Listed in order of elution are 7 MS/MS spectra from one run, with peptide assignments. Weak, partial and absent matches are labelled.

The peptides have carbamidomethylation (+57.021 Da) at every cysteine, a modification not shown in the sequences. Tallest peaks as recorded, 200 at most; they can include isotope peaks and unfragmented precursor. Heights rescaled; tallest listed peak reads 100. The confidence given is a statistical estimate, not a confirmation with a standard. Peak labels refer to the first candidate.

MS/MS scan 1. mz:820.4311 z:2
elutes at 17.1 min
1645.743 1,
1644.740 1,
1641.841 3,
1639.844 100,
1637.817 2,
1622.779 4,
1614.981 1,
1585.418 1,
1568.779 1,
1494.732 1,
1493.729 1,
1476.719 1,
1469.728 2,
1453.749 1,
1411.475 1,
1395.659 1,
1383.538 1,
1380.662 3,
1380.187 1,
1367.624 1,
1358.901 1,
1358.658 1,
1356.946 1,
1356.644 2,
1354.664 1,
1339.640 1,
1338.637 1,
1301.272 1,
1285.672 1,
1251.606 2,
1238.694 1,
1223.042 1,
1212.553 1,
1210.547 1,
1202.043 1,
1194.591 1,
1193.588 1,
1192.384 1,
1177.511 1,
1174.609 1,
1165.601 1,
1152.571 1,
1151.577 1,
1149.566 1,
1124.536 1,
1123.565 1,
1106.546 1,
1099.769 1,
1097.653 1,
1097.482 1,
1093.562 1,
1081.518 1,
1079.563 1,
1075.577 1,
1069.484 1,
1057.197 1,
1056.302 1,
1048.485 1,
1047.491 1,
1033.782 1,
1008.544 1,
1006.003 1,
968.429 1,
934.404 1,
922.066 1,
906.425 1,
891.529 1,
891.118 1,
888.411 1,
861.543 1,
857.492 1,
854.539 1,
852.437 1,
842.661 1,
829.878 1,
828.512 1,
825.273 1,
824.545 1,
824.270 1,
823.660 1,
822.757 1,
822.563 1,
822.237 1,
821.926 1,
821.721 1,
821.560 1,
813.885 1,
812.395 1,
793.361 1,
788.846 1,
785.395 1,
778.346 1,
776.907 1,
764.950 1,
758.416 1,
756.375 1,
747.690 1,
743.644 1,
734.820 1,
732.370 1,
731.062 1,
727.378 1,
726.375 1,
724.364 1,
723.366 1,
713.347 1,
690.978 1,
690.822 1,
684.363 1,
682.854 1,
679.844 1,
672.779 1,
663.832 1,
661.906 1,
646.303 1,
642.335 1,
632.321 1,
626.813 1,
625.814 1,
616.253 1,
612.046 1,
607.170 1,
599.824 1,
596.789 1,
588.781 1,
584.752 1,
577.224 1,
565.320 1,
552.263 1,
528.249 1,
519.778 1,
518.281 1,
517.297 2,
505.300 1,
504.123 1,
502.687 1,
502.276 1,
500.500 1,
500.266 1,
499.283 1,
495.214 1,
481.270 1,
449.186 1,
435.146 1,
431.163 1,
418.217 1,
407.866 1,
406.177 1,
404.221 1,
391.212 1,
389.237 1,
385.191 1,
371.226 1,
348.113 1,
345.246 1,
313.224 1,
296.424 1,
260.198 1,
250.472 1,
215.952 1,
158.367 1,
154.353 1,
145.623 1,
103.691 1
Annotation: 260.198 [y2] | 389.237 [y3] | 517.297 [y4] | 632.321 [y5] | 1193.588 [y9] | 1356.644 [y10] | 1469.728 [y11] | 1251.606 [b10] | 1380.662 [b11] | 690.822 [b11²⁺] | 1493.729 [b12] | 371.226 [y3-H2O] | 499.283 [y4-H2O] | 500.266 [y4-NH3] | 588.781 [y9-NH3²⁺] | 1338.637 [y10-H2O] | 1476.719 [b12-NH3] | 1639.844 [p] | 1194.591 [y9 iso1] | 1494.732 [b12 iso1]
Candidate: AVLYNYRQN(+0.98)QELK
Match probability: 0.50
Other candidates: AVLYN(+0.98)YRQNQELK - 0.20; AVLYNYRQ(+0.98)NQELK - 0.15; anything else - 0.15
Localization is not certain.

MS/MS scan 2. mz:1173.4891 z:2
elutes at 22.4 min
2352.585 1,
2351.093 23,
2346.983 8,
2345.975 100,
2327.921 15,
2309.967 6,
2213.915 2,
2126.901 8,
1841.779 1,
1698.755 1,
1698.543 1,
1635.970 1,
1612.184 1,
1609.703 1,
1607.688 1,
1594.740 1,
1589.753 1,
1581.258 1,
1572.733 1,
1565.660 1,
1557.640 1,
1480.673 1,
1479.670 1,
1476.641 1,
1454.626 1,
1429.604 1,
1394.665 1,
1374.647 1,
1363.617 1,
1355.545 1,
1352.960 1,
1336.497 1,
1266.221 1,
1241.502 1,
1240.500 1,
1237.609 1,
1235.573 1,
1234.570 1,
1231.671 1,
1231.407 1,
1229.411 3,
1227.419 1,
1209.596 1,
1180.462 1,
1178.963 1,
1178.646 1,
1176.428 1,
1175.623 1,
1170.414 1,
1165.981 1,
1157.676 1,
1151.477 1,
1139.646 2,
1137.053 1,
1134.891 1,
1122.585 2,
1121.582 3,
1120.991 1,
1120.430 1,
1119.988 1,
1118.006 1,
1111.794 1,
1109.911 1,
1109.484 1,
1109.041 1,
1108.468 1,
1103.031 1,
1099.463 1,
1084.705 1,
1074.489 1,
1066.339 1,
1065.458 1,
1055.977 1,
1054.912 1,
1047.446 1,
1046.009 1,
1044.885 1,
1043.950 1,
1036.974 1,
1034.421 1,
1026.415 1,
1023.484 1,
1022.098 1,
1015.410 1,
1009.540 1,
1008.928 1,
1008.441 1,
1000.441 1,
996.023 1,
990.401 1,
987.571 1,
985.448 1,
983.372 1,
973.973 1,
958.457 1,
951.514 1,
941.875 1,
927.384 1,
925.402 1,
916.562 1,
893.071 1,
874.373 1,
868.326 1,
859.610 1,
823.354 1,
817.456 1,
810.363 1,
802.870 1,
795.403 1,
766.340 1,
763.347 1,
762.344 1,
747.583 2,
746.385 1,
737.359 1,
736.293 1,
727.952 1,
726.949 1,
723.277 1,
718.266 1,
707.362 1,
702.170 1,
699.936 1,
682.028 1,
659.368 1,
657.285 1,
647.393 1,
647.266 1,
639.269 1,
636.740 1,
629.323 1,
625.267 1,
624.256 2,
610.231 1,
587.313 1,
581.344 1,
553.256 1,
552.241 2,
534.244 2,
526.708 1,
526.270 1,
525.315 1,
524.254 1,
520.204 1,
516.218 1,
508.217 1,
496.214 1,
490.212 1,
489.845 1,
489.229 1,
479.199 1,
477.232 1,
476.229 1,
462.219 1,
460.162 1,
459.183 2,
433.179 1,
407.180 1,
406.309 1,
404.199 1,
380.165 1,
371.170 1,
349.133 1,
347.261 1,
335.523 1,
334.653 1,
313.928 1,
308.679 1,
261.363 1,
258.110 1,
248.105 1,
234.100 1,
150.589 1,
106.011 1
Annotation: 349.133 [y3] | 624.256 [y5] | 868.326 [y7] | 983.372 [y8] | 1240.500 [y10] | 1355.545 [y11] | 1034.421 [y18²⁺] | 380.165 [b3] | 552.241 [b5] | 1234.570 [b11] | 1363.617 [b12] | 1607.688 [b14] | 2126.901 [b18] | 2213.915 [b19] | 459.183 [y4-H2O] | 460.162 [y4-NH3] | 1099.463 [y19-NH3²⁺] | 534.244 [b5-H2O] | 874.373 [b8-H2O] | 990.401 [b17-H2O²⁺] | 524.254 [a5] | 2345.975 [p] | 1235.573 [b11 iso1] | 2346.983 [p iso1]
Candidate: MFTTAPDQVDKEDEDFQESN
Match probability: 0.60
Other candidates: anything else - 0.40

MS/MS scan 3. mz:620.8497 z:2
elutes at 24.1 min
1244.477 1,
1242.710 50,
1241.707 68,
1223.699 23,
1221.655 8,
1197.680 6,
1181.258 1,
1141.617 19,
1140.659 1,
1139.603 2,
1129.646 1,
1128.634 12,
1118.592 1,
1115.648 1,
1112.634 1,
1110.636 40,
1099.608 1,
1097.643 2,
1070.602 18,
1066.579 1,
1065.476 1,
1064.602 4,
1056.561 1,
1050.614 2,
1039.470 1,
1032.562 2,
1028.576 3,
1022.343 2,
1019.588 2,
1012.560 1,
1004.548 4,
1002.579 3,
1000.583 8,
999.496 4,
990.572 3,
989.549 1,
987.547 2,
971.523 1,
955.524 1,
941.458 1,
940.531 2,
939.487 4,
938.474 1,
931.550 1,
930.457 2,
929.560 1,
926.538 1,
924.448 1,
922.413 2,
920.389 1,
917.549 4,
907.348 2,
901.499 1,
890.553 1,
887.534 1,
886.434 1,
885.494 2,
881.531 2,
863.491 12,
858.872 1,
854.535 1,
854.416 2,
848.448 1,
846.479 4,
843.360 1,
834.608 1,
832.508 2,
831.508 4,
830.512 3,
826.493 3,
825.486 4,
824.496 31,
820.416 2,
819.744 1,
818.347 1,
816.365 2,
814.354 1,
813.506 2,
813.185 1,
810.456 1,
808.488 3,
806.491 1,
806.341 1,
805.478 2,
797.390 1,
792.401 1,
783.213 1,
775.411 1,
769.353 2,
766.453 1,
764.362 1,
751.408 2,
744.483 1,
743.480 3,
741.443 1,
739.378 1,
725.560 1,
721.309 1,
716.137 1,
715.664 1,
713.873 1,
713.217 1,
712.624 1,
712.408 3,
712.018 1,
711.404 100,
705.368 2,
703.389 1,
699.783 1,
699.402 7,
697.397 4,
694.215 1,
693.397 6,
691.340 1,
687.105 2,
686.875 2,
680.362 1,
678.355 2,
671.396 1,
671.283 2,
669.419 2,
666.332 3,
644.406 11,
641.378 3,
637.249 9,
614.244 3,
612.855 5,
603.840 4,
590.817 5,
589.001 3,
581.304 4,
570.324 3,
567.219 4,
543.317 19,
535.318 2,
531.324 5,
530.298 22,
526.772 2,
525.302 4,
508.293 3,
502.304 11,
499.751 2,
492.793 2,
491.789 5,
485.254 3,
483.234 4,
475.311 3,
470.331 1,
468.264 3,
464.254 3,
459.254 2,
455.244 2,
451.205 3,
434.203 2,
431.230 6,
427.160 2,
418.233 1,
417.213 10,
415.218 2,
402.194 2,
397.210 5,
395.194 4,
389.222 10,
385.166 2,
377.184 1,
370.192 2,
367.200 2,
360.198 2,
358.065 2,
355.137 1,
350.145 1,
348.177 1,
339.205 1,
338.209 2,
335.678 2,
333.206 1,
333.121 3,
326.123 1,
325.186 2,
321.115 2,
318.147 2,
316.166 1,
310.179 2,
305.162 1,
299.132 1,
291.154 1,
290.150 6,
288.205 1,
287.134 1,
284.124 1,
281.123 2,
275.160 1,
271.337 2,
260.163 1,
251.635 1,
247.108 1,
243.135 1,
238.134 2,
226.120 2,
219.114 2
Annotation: 543.317 [y5] | 711.404 [y7] | 824.496 [y8] | 987.547 [y9] | 1070.602 [y10] | 1141.617 [y11] | 417.213 [b4] | 530.298 [b5] | 525.302 [y5-H2O] | 693.397 [y7-H2O] | 389.222 [a4] | 502.304 [a5] | 284.124 [int(PEG)] | 318.147 [int(AT(-18.01)Y)] | 395.194 [int(PAPE)] | 397.210 [int(PEGL)] | 431.230 [int(AT(-18.01)YL)] | 712.408 [y7 iso1]
Candidate: VAT(-18.01)YLPAPEGLK
Match probability: 0.90
Other candidates: none

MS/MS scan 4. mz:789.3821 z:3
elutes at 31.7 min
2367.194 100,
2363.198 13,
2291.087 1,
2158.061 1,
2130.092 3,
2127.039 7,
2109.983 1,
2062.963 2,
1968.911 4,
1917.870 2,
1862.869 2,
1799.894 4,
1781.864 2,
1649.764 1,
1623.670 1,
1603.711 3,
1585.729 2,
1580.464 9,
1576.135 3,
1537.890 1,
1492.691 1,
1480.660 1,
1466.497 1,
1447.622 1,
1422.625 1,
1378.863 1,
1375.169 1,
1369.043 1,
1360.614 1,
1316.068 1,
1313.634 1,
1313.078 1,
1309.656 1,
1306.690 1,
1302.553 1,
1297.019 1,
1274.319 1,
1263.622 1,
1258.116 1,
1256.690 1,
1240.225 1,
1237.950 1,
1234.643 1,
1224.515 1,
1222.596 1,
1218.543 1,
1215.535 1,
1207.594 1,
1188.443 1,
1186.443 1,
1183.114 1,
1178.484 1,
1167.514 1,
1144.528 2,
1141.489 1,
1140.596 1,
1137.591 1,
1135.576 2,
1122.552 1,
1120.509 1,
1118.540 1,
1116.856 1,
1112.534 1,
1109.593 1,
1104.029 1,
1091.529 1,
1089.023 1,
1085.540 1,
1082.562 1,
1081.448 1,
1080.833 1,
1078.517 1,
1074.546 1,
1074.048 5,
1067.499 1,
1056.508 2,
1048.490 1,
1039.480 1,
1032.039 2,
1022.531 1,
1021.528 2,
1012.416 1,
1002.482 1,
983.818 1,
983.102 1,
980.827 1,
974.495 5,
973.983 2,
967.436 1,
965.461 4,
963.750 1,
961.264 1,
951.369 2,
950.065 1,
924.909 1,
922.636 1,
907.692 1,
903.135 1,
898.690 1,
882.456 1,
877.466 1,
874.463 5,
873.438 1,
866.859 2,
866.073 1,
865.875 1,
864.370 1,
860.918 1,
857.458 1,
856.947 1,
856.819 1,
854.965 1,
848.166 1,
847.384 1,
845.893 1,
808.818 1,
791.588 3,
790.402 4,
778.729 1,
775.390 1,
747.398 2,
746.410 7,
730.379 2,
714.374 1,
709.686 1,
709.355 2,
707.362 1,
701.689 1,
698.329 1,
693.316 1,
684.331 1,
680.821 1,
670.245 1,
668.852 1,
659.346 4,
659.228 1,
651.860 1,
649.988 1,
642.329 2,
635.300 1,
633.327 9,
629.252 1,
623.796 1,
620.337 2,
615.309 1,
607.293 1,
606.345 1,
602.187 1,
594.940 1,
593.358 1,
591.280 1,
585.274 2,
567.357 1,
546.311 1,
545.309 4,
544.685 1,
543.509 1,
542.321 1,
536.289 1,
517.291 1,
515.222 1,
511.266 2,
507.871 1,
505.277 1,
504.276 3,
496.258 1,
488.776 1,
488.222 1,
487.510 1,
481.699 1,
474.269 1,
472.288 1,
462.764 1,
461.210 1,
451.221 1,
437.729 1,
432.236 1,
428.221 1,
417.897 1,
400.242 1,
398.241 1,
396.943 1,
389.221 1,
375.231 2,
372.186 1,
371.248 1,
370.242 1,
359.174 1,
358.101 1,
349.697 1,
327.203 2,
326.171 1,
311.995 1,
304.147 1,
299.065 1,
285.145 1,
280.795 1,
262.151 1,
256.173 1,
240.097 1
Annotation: 262.151 [y2] | 375.231 [y3] | 504.276 [y4] | 633.327 [y5] | 746.410 [y6] | 874.463 [y7] | 437.729 [y7²⁺] | 1021.528 [y8] | 511.266 [y8²⁺] | 1135.576 [y9] | 1222.596 [y10] | 1968.911 [y17] | 1112.534 [y20²⁺] | 327.203 [b4] | 398.241 [b5] | 545.309 [b6] | 659.346 [b7] | 730.379 [b8] | 1144.528 [b12] | 1492.691 [b15] | 1862.869 [b18] | 615.309 [y5-H2O] | 1118.540 [y9-NH3] | 845.893 [y15-NH3²⁺] | 1104.029 [y20-NH3²⁺] | 642.329 [b7-NH3] | 1603.711 [b16-NH3] | 370.242 [a5] | 389.221 [int(FQL)] | 371.248 [a5 iso1] | 505.277 [y4 iso1] | 546.311 [b6 iso1] | 1022.531 [y8 iso1]
Candidate: AALAAFNAQNN(+0.98)GSNFQLEEISR
Match probability: 0.75
Other candidates: AALAAFNAQN(+0.98)NGSNFQLEEISR - 0.20
Localization is not certain.

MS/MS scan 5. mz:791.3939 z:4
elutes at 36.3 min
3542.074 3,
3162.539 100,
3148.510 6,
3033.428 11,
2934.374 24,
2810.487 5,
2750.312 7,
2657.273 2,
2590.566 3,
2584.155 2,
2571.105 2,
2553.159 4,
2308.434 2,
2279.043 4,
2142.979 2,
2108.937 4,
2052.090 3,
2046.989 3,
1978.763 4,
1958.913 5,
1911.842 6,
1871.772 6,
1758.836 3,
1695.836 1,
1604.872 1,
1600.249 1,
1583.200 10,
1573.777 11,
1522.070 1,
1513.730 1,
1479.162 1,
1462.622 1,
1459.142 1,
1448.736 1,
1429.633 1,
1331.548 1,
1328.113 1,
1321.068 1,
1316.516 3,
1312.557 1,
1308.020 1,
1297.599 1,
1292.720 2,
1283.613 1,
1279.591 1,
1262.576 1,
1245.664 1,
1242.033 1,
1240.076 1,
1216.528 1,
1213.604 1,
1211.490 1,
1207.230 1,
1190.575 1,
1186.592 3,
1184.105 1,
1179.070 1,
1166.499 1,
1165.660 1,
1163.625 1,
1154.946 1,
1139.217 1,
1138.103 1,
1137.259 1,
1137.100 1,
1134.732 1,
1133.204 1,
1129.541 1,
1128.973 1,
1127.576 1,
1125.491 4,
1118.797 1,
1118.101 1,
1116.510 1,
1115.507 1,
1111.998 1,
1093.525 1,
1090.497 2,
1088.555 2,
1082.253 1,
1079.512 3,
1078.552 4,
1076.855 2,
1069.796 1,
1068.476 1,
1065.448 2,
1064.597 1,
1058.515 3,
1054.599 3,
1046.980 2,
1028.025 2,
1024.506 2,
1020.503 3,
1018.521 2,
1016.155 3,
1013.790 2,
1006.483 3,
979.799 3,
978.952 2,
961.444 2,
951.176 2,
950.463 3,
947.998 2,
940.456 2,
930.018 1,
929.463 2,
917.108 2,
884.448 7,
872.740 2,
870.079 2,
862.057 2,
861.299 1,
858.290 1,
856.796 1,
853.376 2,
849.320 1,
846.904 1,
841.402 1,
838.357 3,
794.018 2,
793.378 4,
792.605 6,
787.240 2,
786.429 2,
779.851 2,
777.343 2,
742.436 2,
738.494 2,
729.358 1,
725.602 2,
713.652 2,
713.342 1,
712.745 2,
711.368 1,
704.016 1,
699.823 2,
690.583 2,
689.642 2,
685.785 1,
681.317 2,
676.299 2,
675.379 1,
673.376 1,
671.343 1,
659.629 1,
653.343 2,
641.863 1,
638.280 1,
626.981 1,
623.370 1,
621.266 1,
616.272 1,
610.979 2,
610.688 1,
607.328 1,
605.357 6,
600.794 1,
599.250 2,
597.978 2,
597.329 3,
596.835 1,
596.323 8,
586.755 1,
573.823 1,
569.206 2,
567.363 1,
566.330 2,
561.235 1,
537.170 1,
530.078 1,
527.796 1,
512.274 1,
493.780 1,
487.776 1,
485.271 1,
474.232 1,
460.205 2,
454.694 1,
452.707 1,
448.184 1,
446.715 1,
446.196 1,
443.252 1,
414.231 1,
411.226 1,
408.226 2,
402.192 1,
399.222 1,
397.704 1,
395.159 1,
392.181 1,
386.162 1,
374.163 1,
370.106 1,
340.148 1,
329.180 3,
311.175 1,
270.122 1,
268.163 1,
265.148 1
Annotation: no ion series assigned
Candidate: unknown

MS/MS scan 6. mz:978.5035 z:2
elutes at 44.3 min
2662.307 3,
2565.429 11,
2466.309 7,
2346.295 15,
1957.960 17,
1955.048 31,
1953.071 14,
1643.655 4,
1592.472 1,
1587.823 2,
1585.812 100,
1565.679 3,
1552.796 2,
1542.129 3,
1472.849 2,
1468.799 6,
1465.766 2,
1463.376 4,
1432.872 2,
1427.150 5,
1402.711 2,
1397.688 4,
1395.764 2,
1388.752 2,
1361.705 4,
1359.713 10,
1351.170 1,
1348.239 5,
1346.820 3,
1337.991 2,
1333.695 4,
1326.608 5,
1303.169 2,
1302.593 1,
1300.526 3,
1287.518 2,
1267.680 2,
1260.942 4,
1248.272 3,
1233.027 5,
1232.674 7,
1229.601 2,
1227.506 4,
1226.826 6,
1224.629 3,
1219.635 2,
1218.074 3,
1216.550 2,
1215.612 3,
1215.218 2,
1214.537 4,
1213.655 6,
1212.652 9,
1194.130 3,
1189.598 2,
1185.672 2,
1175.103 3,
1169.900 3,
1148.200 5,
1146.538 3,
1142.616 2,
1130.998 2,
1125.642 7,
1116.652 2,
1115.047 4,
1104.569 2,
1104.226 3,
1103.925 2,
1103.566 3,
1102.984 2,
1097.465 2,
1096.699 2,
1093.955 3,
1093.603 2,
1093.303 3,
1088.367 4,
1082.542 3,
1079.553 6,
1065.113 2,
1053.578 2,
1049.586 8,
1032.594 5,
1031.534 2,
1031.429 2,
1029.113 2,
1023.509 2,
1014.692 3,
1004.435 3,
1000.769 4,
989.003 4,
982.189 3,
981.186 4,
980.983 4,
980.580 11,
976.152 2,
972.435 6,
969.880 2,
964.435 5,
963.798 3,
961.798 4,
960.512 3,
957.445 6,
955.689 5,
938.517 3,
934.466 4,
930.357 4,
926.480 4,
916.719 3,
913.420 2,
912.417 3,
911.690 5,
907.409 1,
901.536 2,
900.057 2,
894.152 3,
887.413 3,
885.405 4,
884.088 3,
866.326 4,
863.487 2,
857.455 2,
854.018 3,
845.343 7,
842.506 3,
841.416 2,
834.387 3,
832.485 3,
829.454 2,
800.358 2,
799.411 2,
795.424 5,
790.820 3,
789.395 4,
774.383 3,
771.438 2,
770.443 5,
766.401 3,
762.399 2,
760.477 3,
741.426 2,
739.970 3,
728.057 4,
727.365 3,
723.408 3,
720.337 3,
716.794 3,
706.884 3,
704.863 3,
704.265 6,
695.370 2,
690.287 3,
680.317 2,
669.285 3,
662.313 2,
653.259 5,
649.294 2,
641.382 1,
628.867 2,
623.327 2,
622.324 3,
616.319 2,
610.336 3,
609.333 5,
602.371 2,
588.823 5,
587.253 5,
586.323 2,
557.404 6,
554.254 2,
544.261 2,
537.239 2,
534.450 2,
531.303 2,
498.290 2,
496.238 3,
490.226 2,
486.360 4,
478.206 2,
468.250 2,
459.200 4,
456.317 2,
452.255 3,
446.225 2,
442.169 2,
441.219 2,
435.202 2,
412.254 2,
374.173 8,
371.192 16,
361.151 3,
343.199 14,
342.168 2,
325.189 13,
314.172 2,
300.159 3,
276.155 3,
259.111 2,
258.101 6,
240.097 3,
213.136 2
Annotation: 486.360 [y4] | 557.404 [y5] | 1049.586 [y9] | 1212.652 [y10] | 1359.713 [y11] | 1585.812 [y13] | 371.192 [b4] | 468.250 [b5] | 907.409 [b8] | 1300.526 [b11] | 240.097 [b3-H2O] | 1004.435 [b9-H2O] | 343.199 [a4] | 374.173 [int(PEF)] | 1213.655 [y10 iso1]
Candidate: EAGIPEFYDYDVALIKL
Match probability: 0.90
Other candidates: none

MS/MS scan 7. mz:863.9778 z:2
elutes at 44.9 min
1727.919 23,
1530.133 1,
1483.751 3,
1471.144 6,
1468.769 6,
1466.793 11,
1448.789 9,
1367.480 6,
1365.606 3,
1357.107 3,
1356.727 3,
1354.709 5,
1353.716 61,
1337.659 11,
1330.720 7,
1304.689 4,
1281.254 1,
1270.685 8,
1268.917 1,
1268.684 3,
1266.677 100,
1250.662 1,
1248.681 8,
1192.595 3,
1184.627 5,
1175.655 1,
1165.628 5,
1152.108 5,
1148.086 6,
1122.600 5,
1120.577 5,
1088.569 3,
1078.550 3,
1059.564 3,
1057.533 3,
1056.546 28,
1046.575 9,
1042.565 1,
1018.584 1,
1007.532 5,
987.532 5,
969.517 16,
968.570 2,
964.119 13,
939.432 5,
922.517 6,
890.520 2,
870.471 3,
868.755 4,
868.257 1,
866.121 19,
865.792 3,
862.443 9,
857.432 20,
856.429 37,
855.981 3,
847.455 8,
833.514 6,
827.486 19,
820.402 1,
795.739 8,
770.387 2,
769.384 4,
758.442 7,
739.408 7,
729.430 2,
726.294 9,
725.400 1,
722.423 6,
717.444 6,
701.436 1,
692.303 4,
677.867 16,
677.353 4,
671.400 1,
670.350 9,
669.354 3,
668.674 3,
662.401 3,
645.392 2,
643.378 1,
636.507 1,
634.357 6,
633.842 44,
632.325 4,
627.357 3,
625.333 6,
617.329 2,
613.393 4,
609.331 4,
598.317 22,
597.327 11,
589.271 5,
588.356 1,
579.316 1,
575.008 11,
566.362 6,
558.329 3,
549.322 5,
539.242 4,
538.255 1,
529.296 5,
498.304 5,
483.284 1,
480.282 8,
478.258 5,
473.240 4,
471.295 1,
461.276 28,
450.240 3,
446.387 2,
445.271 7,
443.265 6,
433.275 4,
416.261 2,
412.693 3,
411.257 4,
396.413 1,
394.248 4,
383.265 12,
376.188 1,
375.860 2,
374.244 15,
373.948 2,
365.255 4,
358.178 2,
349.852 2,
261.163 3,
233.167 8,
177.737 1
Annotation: 450.240 [y4] | 769.384 [y7] | 856.429 [y8] | 969.517 [y9] | 1056.546 [y10] | 1266.677 [y12] | 633.842 [y12²⁺] | 1353.716 [y13] | 677.353 [y13²⁺] | 1466.793 [y14] | 261.163 [b2] | 374.244 [b3] | 461.276 [b4] | 558.329 [b5] | 671.400 [b6] | 758.442 [b7] | 1248.681 [y12-H2O] | 625.333 [y12-NH3²⁺] | 1448.789 [y14-H2O] | 725.400 [y14-NH3²⁺] | 443.265 [b4-H2O] | 1330.720 [b13-H2O] | 233.167 [a2] | 411.257 [int(LSPL)] | 770.387 [y7 iso1] | 857.432 [y8 iso1] | 1354.709 [y13 iso1]
Candidate: IFLSPLSISTAFAMTK
Match probability: 0.99
Other candidates: none

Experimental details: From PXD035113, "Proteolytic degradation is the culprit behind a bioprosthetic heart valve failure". Organism: Homo sapiens. The study asks which factors drive structural valve deterioration of bioprosthetic heart valves fixed with ethylene glycol diglycidyl ether (EGDE) instead of glutaraldehyde. Proteomes of EGDE-treated bioprosthetic valves explanted because of structural valve deterioration were compared with native aortic valves excised for calcific aortic valve disease. Proteins were cut into peptides with trypsin. Which instrument? maXis.